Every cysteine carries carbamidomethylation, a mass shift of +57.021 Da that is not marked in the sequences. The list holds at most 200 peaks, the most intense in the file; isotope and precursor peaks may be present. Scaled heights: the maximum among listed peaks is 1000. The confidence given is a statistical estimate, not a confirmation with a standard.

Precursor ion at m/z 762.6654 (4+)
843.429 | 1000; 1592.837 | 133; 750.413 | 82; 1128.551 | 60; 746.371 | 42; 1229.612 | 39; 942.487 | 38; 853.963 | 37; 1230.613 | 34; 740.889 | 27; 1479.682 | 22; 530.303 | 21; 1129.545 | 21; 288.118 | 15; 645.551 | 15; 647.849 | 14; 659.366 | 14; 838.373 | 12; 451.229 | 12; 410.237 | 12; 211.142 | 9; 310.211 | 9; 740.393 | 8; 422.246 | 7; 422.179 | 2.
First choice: APGGKEPLPEGLFWLLLTGEVPSEQQVR
Confidence: strong, 90%
Alternatives: none in contention
Mods: none
Elemental formula: C140H219N35O41
Share of listed intensity explained: 89%
Protein: Citrate synthase (SMACR_02401, A0A8S8ZFM5)
Protein positions: 113-140
Species: Sordaria macrospora
Measured neutral mass: 3046.632 Da
Marked peaks: PL internal = 211.14, TGE internal = 288.12, y4 = 530.30, b14^2+ = 740.39, y6 = 746.37, b8 = 750.41, y7 = 843.43, y8 = 942.49, y10 = 1128.55, y10 isotope = 1129.55, y11 = 1229.61, y11 isotope = 1230.61, b15 = 1592.84

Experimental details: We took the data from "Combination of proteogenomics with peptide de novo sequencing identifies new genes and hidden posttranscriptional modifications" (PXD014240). The material is from Sordaria macrospora. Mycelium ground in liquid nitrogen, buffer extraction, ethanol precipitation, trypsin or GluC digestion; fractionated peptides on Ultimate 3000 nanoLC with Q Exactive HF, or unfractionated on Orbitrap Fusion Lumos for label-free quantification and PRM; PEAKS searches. Recorded for this sample: strain: R19027 (wild type); genotype: wild type; genome: PRJNA391581; material: mycelium; time: 7 days; medium: BMM liquid medium; method: trypsin digestion, pH 8. Digestion was done with trypsin.